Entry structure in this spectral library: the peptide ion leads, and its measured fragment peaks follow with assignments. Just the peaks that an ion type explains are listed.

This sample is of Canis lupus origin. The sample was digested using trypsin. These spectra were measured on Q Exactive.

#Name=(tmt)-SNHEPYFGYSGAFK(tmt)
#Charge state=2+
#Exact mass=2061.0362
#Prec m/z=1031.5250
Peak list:
• 110.071 : 8 Imm-H
• 136.076 : 6 Imm-Y
• 230.170 : 100 whole tag
• 233.128 : 5 internal PY-CO
• 252.108 : 7 internal NH
• 261.123 : 6 internal PY
• 317.202 : 14 b1
• 376.275 : 42 y1
• 403.250 : 8 a2
• 408.188 : 4 internal PYF
• 431.245 : 36 b2
• 523.344 : 19 y2
• 540.309 : 35 a3
• 568.304 : 51 b3
• 594.376 : 8 y3
• 651.405 : 17 y4
• 669.352 : 34 a4
• 680.316 : 6 b4-NH3
• 697.346 : 95 b4
• 738.436 : 19 y5
• 901.489 : 8 y6
• 957.461 : 9 b6
• 958.520 : 22 y7
• 1022.523 : 14 precursor-H2O^2+
• 1023.016 : 19 precursor-NH3^2+
• 1104.529 : 6 b7
• 1105.587 : 14 y8
• 1365.703 : 71 y10
• 1494.742 : 9 y11
Confidence in the match: 99%

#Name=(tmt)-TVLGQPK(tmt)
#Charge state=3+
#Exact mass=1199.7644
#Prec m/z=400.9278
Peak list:
• 101.071 : 22 Imm-Q
• 171.112 : 3 internal LG
• 186.087 : 11 internal GQ
• 230.170 : 39 whole tag
• 237.167 : 40 y2^2+
• 292.685 : 3 y3-NH3^2+
• 303.223 : 6 a1
• 331.217 : 36 b1
• 358.265 : 1 y1-H2O
• 376.275 : 56 y1
• 412.275 : 6 b2-H2O
• 430.286 : 91 b2
• 455.317 : 1 y2-H2O
• 473.328 : 100 y2
• 515.376 : 6 a3
• 543.370 : 43 b3
• 572.394 : 1 a4
• 584.360 : 5 y3-NH3
• 600.391 : 29 b4
• 641.381 : 8 y4-NH3
• 700.456 : 3 a5
• 728.449 : 4 b5
Confidence in the match: 99%